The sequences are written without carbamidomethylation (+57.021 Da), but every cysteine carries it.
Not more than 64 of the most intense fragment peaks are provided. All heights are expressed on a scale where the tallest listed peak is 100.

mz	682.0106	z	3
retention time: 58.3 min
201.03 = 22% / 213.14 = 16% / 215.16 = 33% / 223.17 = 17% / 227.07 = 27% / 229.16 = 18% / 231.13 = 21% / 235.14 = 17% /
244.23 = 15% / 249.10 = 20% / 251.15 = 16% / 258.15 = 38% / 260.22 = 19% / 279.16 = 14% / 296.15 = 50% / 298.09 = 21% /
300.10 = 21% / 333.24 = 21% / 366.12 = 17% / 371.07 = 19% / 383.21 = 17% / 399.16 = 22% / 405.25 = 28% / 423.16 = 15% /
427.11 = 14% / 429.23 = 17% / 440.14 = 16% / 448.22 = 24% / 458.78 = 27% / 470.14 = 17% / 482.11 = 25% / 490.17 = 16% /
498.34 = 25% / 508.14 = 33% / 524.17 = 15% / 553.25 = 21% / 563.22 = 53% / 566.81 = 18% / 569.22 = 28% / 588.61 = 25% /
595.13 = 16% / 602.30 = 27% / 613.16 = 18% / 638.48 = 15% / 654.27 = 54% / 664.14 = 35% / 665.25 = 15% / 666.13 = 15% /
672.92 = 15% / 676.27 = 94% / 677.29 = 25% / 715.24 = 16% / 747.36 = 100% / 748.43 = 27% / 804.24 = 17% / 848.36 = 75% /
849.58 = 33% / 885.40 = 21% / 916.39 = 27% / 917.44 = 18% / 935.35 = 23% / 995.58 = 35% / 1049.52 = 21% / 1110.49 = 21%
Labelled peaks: 333.24 is y3, 448.22 is y4, 563.22 is y5, 747.36 is y7, 848.36 is y8, 995.58 is y9, 498.34 is y9^2, 1110.49 is y10, 215.16 is b2, 1049.52 is b10, 229.16 is y2-NH3, 296.15 is b3-H2O, 458.78 is b9-H2O^2, 748.43 is y7 isotope
ID: LTVLDAASYDFTAIDDSVK
Estimated probability: 99%
Other contenders: n/a
PTMs: none; Elemental formula: C91H142N20O33; Monoisotopic mass: 2043.0048 Da; Precursor mass error: +2.5 ppm; Backbone bonds with an ion: 8 of 18; Organism: Bacillus subtilis; Precursor neutral mass: 2043.010 Da; Order not fixed by the main ion series: L1-T2, V3-Y9, A13-I14, S17-K19

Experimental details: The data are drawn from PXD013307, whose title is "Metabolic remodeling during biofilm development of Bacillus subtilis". Sampled organism(s): Bacillus subtilis subsp. subtilis NCIB 3610 = ATCC 6051 = DSM 10. The sample: strain: NCIB 3610; material: pellicle biofilm cells; time: 28 h. The protein sample was treated with trypsin for digestion. The data were collected using HCD fragmentation. Fragment m/z values are accurate only to about 0.5.